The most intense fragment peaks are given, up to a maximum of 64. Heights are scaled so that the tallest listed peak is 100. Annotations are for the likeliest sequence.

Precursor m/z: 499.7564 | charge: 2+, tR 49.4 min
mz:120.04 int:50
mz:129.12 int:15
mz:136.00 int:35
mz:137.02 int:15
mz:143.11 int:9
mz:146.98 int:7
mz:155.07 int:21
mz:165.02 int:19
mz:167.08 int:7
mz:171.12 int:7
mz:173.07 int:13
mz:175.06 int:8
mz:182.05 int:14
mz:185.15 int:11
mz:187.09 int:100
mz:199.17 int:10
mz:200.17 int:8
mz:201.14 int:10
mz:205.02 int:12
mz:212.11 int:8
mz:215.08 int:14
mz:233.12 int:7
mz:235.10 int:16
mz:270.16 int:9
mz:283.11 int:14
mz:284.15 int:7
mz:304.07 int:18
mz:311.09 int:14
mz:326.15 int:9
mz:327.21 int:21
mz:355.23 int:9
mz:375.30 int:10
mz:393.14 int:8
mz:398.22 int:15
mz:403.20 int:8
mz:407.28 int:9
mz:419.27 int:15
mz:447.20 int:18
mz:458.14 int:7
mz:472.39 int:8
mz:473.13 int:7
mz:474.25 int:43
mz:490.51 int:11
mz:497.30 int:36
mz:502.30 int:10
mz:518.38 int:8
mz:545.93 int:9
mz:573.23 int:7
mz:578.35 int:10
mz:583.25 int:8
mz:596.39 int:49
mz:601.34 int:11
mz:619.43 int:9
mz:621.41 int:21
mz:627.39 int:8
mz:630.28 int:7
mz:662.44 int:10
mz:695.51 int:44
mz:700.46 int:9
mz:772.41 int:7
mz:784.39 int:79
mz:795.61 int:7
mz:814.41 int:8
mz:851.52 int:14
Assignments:
* 155.07 = y(1) +K(+8)
* 270.16 = y(2) +D
* 327.21 = y(3) +G
* 474.25 = y(4) +F
* 621.41 = y(5) +F
* 784.39 = y(6) +Y
* 215.08 = b(2) +TI
* 187.09 = a(2)
* 120.04 = imm. F
* 136.00 = imm. Y
Best candidate: TIYFFGDK(+8)
Conf.: 0.99
Competing matches: -
Formula: C43[13C]6H67N7[15N]2O13
Monoisotopic mass: 997.5000 Da
Intensity explained: 37%
Cleavages seen: 6 of 7
Protein match: Phosphomannomutase 2 (PMM2, O15305)
Residues: 203-210
Organism: Homo sapiens
Precursor neutral mass: 997.498 Da
Residues the ladder does not order: T1-I2

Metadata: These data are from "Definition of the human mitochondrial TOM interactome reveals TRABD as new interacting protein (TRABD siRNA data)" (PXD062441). Biological source: Homo sapiens. Protein cleavage by trypsin. MS2 spectra: HCD, acquired on Orbitrap Ascend. Low-resolution MS/MS; allow 0.5 m/z on fragment masses.